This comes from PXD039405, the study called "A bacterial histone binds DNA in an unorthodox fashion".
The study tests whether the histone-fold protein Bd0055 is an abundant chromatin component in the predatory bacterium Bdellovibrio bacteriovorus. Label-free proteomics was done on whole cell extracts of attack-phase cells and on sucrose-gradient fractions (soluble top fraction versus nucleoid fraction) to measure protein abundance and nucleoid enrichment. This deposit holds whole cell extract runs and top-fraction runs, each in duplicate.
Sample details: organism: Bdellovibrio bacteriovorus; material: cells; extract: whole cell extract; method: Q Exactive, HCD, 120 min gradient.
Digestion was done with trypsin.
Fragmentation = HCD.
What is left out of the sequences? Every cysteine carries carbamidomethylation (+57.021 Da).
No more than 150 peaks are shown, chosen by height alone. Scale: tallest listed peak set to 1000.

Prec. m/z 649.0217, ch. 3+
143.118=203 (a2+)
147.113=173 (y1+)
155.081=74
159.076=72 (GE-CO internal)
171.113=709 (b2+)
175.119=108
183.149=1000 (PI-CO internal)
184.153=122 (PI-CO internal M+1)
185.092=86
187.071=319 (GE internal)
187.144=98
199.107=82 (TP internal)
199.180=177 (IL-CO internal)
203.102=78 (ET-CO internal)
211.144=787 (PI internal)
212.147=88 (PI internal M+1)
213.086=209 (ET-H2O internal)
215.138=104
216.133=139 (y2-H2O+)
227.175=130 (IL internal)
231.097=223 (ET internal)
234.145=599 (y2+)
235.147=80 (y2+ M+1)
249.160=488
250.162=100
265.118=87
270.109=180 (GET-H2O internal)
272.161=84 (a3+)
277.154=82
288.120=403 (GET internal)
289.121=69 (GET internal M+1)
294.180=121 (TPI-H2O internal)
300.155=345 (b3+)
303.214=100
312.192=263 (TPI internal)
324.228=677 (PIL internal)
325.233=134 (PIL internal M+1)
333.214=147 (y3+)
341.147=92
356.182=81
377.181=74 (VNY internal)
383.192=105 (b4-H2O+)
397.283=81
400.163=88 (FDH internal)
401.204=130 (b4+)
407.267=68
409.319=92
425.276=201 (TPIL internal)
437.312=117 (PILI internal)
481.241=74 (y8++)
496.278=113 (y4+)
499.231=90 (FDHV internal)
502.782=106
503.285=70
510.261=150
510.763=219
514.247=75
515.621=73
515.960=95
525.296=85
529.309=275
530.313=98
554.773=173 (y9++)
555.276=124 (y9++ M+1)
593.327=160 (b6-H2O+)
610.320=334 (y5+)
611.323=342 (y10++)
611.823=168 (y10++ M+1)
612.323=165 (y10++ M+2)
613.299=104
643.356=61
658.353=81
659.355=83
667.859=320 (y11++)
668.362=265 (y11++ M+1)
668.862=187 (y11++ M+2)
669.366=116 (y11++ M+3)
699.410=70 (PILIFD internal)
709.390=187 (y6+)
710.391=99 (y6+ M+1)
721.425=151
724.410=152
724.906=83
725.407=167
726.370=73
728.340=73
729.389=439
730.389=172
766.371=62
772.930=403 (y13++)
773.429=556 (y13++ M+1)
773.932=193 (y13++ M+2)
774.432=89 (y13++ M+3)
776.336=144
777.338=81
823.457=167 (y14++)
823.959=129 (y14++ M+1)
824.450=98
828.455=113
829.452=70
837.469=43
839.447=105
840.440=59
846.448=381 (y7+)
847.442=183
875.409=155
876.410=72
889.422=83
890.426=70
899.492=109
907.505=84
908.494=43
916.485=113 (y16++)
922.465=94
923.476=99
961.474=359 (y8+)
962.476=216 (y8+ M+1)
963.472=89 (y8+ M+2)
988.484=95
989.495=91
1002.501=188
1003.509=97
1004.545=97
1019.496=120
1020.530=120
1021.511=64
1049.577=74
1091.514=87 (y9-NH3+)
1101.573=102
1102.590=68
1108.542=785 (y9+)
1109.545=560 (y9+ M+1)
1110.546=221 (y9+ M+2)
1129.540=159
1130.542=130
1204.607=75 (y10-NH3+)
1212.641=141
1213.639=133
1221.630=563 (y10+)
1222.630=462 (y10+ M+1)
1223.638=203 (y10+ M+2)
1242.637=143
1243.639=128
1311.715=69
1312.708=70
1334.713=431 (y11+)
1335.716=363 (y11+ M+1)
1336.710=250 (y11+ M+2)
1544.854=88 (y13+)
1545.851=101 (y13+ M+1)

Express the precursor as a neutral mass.
First m/z − 1.00728, then × 3: 1944.043 Da.

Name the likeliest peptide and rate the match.
LGETPILIFDHVNYVSK, high

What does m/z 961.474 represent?
m/z 961.474 is y8+: the last 8 residues (DHVNYVSK), charge 1+.

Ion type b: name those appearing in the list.
b2, b3 and b4.

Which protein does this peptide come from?
L,D-TPase catalytic domain-containing protein (B9G79_13260, A0A1Z3NAG1, Bdellovibrio bacteriovorus), residues 176 to 192.

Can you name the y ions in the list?
y1, y2, y3, y4, y5, y6, y7, y8, y9, y10, y11, y13, y14 and y16.